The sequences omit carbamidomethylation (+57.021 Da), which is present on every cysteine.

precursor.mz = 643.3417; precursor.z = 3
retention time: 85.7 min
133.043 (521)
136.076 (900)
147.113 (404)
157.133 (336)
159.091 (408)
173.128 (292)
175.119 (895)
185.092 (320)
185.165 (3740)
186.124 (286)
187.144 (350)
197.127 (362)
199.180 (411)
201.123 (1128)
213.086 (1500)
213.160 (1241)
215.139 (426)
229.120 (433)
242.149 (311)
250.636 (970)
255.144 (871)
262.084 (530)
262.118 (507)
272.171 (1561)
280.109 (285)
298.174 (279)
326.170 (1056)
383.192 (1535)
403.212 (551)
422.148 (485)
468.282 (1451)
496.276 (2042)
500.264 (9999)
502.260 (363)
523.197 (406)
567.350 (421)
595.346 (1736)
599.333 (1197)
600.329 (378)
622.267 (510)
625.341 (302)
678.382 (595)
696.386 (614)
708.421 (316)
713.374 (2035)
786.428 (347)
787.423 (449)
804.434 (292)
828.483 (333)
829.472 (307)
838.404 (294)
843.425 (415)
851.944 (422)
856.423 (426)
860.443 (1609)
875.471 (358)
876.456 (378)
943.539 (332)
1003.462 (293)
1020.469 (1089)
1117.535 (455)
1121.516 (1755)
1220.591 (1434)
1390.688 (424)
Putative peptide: VIPDLGIVTCFNVPMPR
Certainty: near certain, 99%
Modifications: only the fixed ones
Error: -1.4 ppm
Intensity explained: 76%
Bonds covered: 13 of 16
Neutral mass: 1927.003 Da
Residues whose order the peaks leave open: V1-I2, P3-L5
Ions assigned:
- y4, 500.264
- a2, 185.165
- int. PDLGI, 496.276
- y6, 713.374
- y9, 1121.516
- b6, 595.346
- y7, 860.443
- y2, 272.171
- int. PDLG, 383.192
- int. PD, 213.086
- y10, 1220.591
- b2, 213.160
- y5, 599.333
- int. VT, 201.123
- y8, 1020.469
- int. IPD, 326.170
- y4++, 250.636
- y1, 175.119
- y2-NH3, 255.144
- y3, 403.212
- int. TC, 262.084
- C(cam) immonium, 133.043
- int. FN, 262.118
- int. CFN, 422.148
- y12, 1390.688
- a6, 567.350
- y7-NH3, 843.425
- int. TCFN, 523.197
- int. VP, 197.127
- int. PD-CO, 185.092
- b7, 708.421
- int. VT-CO, 173.128

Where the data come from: The analysed material came from Nasonia vitripennis. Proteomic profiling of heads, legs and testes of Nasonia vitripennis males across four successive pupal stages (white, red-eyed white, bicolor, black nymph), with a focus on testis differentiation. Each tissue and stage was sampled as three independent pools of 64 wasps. Digested with trypsin. The spectra were recorded on Q Exactive HF.